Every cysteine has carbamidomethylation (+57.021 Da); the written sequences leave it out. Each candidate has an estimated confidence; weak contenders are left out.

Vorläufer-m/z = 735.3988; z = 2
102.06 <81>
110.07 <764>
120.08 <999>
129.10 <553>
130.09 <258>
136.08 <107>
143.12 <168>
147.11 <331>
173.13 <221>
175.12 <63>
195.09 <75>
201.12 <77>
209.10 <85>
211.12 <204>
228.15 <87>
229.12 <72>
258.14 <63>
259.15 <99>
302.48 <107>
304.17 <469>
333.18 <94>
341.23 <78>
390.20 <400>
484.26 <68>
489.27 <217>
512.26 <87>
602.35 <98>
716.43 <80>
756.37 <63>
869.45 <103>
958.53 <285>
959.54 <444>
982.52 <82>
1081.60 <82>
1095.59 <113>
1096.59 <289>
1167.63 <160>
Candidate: GVFAHGWLLVGGEK (0.99)
Theoretical neutral mass: 1468.7827 Da
Precursor mass error: +0.2 ppm
Share of listed intensity explained: 66%
Bond coverage: 8 of 13
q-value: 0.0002
Precursor neutral mass: 1468.783 Da
Order not fixed by the main ion series: G1-F3, G6-L8, G12-E13
Ion assignments:
immonium E: 102.06
immonium H: 110.07
immonium F: 120.08
a_2: 129.10
y_1-17: 130.09
y_1: 147.11
internal HG: 195.09
internal AH: 209.10
y_2-18: 258.14
b_3: 304.17
y_3: 333.18
y_4: 390.20
a_5: 484.26
y_5: 489.27
b_5: 512.26
y_6: 602.35
y_9: 958.53
y_10: 1095.59

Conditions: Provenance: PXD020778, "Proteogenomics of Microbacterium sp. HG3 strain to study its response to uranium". Sample species: Microbacterium sp. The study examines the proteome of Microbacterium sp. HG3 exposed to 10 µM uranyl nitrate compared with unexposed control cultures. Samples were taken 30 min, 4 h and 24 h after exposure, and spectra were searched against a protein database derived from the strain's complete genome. Peptides were generated by digestion with trypsin. Recorded on Q Exactive HF.